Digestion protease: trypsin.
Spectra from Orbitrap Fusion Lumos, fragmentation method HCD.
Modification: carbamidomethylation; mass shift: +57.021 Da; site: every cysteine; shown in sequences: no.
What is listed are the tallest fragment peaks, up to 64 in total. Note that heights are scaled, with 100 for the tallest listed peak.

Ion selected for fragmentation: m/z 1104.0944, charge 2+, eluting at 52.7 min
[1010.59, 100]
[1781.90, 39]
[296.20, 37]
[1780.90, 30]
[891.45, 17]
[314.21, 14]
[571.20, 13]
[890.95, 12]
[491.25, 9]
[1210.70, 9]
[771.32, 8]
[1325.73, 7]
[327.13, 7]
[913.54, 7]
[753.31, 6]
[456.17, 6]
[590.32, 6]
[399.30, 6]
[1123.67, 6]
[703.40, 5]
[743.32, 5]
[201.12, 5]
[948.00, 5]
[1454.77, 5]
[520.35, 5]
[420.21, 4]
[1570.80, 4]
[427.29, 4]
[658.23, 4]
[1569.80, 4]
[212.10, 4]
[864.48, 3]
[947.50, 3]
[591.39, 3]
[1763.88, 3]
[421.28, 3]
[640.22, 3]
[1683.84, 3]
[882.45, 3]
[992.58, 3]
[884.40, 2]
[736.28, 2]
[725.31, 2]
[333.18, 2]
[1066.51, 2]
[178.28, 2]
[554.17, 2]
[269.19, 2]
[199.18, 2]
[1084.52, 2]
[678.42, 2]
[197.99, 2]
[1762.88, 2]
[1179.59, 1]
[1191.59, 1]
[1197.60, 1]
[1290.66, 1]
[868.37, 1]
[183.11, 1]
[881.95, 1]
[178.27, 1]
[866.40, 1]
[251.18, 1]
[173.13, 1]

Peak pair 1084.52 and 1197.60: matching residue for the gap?
Peak-to-peak difference 113.08; matches leucine or isoleucine (L/I), residue mass 113.08.

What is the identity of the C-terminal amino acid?
Lysine, i.e. K.

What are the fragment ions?
y3 +GEK = 333.18 | y4 +S = 420.21 | y5 +A = 491.25 | y6 +V = 590.32 | y7 +L = 703.40 | y9 +PL = 913.54 | y10 +P = 1010.59 | y11 +L = 1123.67 | y12 +S = 1210.70 | y13 +D = 1325.73 | y14 +E = 1454.77 | y15 +D = 1569.80 | y16 +N = 1683.84 | y17 +P = 1780.90 | y17++ = 890.95 | y18++ +L = 947.50 | b2 +IS = 201.12 | b3 +L = 314.21 | b4 +L = 427.29 | b8 = 882.45 | b10 +DS = 1084.52 | b11 +L = 1197.60 | y10-H2O = 992.58 | y17-H2O = 1762.88 | y17-NH3 = 1763.88 | y17-H2O++ = 881.95 | b2-H2O = 183.11 | b3-H2O = 296.20 | b10-H2O = 1066.51 | b11-H2O = 1179.59 | a2 = 173.13 | a4 = 399.30 | PN internal = 212.10 | PND internal = 327.13 | LPPL internal = 421.28 | PNDE internal = 456.17 | PPLLV internal = 520.35 | PNDED internal = 571.20 | PPLLVA internal = 591.39 | PNDEDS internal = 658.23 | y17++ 13C = 891.45 | y18++ 13C = 948.00 | y15 13C = 1570.80 | y17 13C = 1781.90

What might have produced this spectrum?
  ISLLPNDEDSLPPLLVASGEK [0.99]

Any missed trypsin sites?
No missed cleavages.

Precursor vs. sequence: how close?
The error is +0.4 ppm, given a calculated m/z of 1104.0939.